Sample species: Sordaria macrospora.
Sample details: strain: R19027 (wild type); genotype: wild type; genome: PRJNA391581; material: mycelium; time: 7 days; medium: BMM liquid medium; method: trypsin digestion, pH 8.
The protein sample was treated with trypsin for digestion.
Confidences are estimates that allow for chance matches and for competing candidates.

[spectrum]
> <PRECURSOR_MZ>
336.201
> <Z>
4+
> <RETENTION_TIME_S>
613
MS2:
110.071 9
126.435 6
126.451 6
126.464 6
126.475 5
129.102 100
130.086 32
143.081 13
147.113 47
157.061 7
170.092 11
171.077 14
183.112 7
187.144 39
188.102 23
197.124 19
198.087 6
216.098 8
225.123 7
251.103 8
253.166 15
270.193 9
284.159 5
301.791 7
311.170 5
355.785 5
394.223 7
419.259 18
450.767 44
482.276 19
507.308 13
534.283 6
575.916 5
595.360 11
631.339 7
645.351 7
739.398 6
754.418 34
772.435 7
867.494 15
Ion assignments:
  129.10 y1-H2O
  130.09 y1-NH3
  147.11 y1
  311.17 b3-H2O
  394.22 y7++
  419.26 y4
  450.77 y8++
  507.31 y9++
  534.28 y5
  631.34 y6
Match: INTLIRPDGSKK
Probability: 99%
Chemical formula: C58H104N18O18; Calculated monoisotopic mass: 1340.7776 Da; Intensity explained: 45%; Cleavages seen: 7 of 11; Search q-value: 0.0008; Measured neutral mass: 1340.775 Da; Residues the ladder does not order: I1-T3, G9-K11